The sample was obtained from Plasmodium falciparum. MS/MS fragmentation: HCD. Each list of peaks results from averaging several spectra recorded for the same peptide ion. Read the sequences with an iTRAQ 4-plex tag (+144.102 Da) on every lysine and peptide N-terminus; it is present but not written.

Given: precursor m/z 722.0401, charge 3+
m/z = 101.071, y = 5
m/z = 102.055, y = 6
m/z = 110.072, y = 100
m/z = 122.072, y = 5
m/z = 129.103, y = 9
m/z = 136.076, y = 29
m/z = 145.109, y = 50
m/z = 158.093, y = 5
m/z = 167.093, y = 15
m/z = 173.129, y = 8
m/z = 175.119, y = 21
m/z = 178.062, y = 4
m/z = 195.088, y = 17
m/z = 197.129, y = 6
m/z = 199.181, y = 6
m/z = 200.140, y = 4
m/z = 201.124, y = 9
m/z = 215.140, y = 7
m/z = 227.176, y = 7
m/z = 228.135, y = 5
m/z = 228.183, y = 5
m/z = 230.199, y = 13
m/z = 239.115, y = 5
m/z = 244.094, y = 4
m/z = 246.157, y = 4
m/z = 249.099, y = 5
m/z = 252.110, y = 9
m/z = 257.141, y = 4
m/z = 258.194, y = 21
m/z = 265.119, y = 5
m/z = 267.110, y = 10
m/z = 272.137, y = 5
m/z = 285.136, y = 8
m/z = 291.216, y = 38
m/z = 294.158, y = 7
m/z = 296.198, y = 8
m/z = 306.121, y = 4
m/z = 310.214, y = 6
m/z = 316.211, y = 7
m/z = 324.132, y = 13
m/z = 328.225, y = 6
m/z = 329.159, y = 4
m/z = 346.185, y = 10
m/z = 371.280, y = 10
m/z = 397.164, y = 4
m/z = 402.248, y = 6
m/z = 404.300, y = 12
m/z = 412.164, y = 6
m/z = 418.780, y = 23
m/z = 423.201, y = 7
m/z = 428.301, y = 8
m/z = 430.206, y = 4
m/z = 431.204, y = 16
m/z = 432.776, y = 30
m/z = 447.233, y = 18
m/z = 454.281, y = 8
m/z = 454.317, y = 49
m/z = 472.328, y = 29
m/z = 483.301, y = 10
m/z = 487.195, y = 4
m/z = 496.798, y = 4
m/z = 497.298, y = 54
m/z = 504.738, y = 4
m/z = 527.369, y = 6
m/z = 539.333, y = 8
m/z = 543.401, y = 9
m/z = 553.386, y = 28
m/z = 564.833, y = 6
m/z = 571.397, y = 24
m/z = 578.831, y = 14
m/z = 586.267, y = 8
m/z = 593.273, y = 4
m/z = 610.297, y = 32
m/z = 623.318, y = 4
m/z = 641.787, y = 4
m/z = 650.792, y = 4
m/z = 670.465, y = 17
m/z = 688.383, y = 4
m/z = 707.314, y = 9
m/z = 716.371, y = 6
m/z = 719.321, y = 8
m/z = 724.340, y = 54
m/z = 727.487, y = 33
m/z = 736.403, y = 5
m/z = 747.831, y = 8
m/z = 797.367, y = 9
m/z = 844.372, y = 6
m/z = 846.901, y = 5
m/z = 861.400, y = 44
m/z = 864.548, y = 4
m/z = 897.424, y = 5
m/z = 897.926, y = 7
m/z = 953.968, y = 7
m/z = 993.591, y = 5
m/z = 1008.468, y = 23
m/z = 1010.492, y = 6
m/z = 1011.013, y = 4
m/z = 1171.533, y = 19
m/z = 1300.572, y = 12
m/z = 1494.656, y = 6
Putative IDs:
* ILTVVGHEYFHNYTGNR - confident
Modifications: only the fixed ones | Calculated monoisotopic mass: 2163.0983 Da | Explained intensity: 81% | Protein match: Aminopeptidase N (M1AAP, O96935) | Protein positions: 490-506
Ions assigned:
- E immonium, 102.055
- H immonium, 110.072
- Y immonium, 136.076
- cleaved tag, 145.109
- y1-NH3, 158.093
- int. GH-CO, 167.093
- int. TV-CO, 173.129
- y1, 175.119
- int. GH, 195.088
- int. LT-H2O, 197.129
- int. TV, 201.124
- int. LT, 215.140
- a1, 230.199
- int. HE-CO, 239.115
- int. HE-H2O, 249.099
- int. HN, 252.110
- int. FH-CO, 257.141
- b1, 258.194
- int. YT, 265.119
- int. HE, 267.110
- y2-NH3, 272.137
- int. FH, 285.136
- int. VGH, 294.158
- int. GHE-H2O, 306.121
- int. GHE, 324.132
- y3-NH3, 329.159
- y3, 346.185
- b2, 371.280
- int. VGHE, 423.201
- y4-NH3, 430.206
- y7(2+), 431.204
- b7(2+), 432.776
- y4, 447.233
- b3-H2O, 454.317
- b3, 472.328
- int. GHEY, 487.195
- b8(2+), 497.298
- y8(2+), 504.738
- a4, 543.401
- b4-H2O, 553.386
- b4, 571.397
- b9(2+), 578.831
- y9(2+), 586.267
- y5-NH3, 593.273
- y5, 610.297
- y10-H2O(2+), 641.787
- y10(2+), 650.792
- b5, 670.465
- y6-NH3, 707.314
- p-NH3(3+), 716.371
- y11(2+), 719.321
- y6, 724.340
- b6, 727.487
- y12(2+), 747.831
- y13(2+), 797.367
- y7-NH3, 844.372
- y14(2+), 846.901
- y7, 861.400
- b7, 864.548
- y15(2+), 897.424
- y15(2+) 13C, 897.926
- y16(2+), 953.968
- b8, 993.591
- y8, 1008.468
- y9, 1171.533
- y10, 1300.572
- y12, 1494.656